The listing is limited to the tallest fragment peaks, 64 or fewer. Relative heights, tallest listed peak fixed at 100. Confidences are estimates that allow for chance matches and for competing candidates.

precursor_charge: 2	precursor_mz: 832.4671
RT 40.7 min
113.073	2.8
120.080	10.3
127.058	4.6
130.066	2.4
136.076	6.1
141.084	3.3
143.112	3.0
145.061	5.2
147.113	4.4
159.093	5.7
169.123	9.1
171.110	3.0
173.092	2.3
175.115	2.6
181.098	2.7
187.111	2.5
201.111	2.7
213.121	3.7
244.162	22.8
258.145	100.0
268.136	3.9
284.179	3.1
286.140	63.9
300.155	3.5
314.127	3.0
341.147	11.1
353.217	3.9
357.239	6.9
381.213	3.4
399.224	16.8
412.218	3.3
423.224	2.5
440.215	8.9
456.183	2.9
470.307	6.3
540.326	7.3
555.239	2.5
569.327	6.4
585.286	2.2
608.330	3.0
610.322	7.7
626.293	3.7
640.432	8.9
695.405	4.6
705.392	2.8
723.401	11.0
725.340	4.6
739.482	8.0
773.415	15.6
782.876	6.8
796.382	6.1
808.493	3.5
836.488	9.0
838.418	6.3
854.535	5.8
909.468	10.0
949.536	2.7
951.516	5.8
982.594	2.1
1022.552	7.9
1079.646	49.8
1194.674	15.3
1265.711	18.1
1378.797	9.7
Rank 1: (cam)-DLLADPQDVGLLLPK
Confidence in the match: 0.45
Other possibilities: D(cam)LLADPQDVGLLLPK, 0.25
Positional isomers that this scan does not fully resolve.
Measured neutral mass: 1662.920 Da
Ion assignments, taking the likeliest candidate: 145.061: a(1) | 147.113: y(1) | 244.162: y(2) | 258.145: a(2) | 286.140: b(2) | 300.155: internal-LAD | 341.147: internal-DPQ | 381.213: b(3)-H2O | 399.224: b(3) | 440.215: internal-PQDV | 540.326: y(10)++ | 585.286: b(5) | 610.322: internal-PQDVGL | 854.535: y(8) | 982.594: y(9) | 1079.646: y(10) | 1194.674: y(11) | 1265.711: y(12) | 1378.797: y(13)

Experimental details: Sample source (organism): Homo sapiens. Sample conditions: material: amniotic fluid. The proteins had been digested by trypsin. The mass spectrometer used for acquisition was Orbitrap Exploris 480.